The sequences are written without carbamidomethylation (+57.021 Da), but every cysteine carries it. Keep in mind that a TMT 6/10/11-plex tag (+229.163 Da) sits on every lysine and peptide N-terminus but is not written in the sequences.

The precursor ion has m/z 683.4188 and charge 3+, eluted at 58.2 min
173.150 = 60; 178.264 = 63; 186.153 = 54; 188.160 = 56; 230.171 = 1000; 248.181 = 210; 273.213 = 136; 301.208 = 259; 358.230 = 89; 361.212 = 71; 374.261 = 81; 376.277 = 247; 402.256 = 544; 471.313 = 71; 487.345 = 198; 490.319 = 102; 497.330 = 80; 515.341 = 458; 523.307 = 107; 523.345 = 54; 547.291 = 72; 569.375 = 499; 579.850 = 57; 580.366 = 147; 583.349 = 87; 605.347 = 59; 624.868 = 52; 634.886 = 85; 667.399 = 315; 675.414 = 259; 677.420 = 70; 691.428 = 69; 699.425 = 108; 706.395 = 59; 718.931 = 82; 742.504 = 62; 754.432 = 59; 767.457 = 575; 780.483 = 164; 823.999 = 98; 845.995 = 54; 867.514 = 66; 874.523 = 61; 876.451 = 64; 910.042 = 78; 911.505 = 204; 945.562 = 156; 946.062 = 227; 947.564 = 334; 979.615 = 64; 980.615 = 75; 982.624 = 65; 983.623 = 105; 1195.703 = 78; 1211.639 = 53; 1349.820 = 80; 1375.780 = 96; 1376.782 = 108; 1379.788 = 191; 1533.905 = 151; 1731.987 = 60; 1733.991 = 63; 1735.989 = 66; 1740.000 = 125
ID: ATLPSPDKLSGFK, high, 99%
Modified residues: only the fixed ones | Molecular formula: C86[13C]12H161N18[15N]3O25 | Calculated mass: 2047.2286 Da | Matched intensity: 65% | Bond coverage: 11 of 12 | Taxon: Cricetulus griseus | Observed mass: 2047.235 Da
Assignments:
173.150 = 60 (unknown); 178.264 = 63 (unknown); 186.153 = 54 (unknown); 188.160 = 56 (unknown); 230.171 = 1000 (whole tag); 248.181 = 210 (unknown); 273.213 = 136 (a1); 301.208 = 259 (b1); 358.230 = 89 (unknown); 361.212 = 71 (unknown); 374.261 = 81 (a2); 376.277 = 247 (y1); 402.256 = 544 (b2); 471.313 = 71 (unknown); 487.345 = 198 (a3); 490.319 = 102 (unknown); 497.330 = 80 (b3-H2O); 515.341 = 458 (b3); 523.307 = 107 (unknown); 523.345 = 54 (y2); 547.291 = 72 (unknown); 569.375 = 499 (y6^2); 579.850 = 57 (unknown); 580.366 = 147 (y3); 583.349 = 87 (y12^3); 605.347 = 59 (unknown); 624.868 = 52 (unknown); 634.886 = 85 (b8^2); 667.399 = 315 (y4); 675.414 = 259 (y8^2); 677.420 = 70 (parent-H2O^3); 691.428 = 69 (b9^2); 699.425 = 108 (b5); 706.395 = 59 (unknown); 718.931 = 82 (y9^2); 742.504 = 62 (unknown); 754.432 = 59 (int PSPDK); 767.457 = 575 (y10^2); 780.483 = 164 (y5); 823.999 = 98 (y11^2); 845.995 = 54 (unknown); 867.514 = 66 (int PSPDKL); 874.523 = 61 (y12^2); 876.451 = 64 (unknown); 910.042 = 78 (unknown); 911.505 = 204 (b7); 945.562 = 156 (unknown); 946.062 = 227 (unknown); 947.564 = 334 (unknown); 979.615 = 64 (unknown); 980.615 = 75 (unknown); 982.624 = 65 (unknown); 983.623 = 105 (unknown); 1195.703 = 78 (unknown); 1211.639 = 53 (unknown); 1349.820 = 80 (y8); 1375.780 = 96 (unknown); 1376.782 = 108 (unknown); 1379.788 = 191 (unknown); 1533.905 = 151 (y10); 1731.987 = 60 (unknown); 1733.991 = 63 (unknown); 1735.989 = 66 (unknown); 1740.000 = 125 (unknown)

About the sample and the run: In terms of species, the sample is from Cricetulus griseus. Sample conditions: tmt channels: CHO-K1-IgG cells, CHL-YN-IgG cells, lung tissue (triplicates); fraction: 24. The proteins underwent trypsin digestion. The peptide ions were fragmented by HCD; the mass spectrometer was Orbitrap Fusion Lumos.